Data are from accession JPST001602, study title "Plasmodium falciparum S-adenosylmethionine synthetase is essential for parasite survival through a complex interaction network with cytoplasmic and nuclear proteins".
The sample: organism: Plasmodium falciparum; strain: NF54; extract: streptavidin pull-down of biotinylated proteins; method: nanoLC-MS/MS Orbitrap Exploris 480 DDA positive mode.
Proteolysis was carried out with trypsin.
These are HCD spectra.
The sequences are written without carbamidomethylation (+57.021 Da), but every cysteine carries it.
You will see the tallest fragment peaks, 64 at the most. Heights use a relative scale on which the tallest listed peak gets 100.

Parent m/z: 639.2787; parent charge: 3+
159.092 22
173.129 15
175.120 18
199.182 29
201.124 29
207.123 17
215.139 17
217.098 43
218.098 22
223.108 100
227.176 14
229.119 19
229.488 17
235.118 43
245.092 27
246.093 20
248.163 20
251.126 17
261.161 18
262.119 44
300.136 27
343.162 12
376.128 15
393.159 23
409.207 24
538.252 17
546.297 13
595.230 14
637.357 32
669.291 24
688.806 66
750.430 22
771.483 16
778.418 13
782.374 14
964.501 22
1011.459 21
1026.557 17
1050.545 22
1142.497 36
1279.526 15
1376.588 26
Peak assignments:
b2-NH3 245.092
b2 262.119
int NDI 343.162
b3-NH3 376.128
b3 393.159
y3 409.207
y4 538.252
int PHMND 595.230
y5 669.291
y11++ 688.806
y6 782.374
y8 1011.459
y9 1142.497
y10 1279.526
y11 1376.588
First choice: FNMFPHMNDIMEFDK
P(correct): 99%
Other contenders: none in contention
Elemental formula: C86H122N20O24S3; Error: +2.1 ppm; Share of listed intensity explained: 36%; Backbone bonds with an ion: 10 of 14; Neutral mass: 1914.814 Da; Order taken from the database: F1-N2, N8-D9, F13-K15